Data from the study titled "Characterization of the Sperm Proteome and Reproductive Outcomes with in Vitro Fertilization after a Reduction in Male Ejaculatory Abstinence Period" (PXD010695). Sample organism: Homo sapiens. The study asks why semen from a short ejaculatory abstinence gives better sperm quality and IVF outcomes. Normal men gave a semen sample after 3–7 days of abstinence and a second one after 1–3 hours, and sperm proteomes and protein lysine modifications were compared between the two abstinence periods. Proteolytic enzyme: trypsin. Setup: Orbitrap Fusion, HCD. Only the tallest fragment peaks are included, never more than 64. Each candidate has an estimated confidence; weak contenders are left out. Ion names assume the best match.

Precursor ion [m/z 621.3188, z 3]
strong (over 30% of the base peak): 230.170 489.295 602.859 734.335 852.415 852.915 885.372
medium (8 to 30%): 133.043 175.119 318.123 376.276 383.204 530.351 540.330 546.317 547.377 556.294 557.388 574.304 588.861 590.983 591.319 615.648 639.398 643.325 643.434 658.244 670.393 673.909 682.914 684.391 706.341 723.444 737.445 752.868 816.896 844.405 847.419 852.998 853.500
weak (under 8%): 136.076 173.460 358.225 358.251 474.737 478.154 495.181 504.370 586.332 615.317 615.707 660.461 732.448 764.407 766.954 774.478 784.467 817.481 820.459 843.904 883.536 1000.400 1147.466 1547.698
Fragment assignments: {"y1 +R": 175.119, "y3 +C[+57.0215]C[+57.0215]": 495.181, "y4 +Y": 658.244, "y6 +NL": 885.372, "y7 +D": 1000.400, "y8 +F": 1147.466, "y9 2+ +K[+229.1629]": 752.868, "b1 +[+229.1629]-Q": 358.225, "b2 2+ +K[+229.1629]": 358.251, "b4 2+ +FD": 489.295, "b5 2+ +N": 546.317, "b6 2+ +L": 602.859, "b7 2+ +Y": 684.391, "b8 2+ +C[+57.0215]": 764.407, "y2-NH3": 318.123, "y3-NH3": 478.154, "precursor-H2O 3+": 615.317, "precursor-NH3 3+": 615.648, "immonium C(cam)": 133.043, "immonium Y": 136.076, "tag ion": 230.170}
Suggested sequence: [+229.1629]-QK[+229.1629]FDNLYC[+57.0215]C[+57.0215]R (99%)
Modifications: a TMT 6/10/11-plex tag on the N-terminus, a TMT 6/10/11-plex tag on K2, carbamidomethylation on C8 and carbamidomethylation on C9
Elemental formula: C75[13C]8H130N20[15N]2O22S2
Mass error: -1.9 ppm
Bond coverage: 9 of 9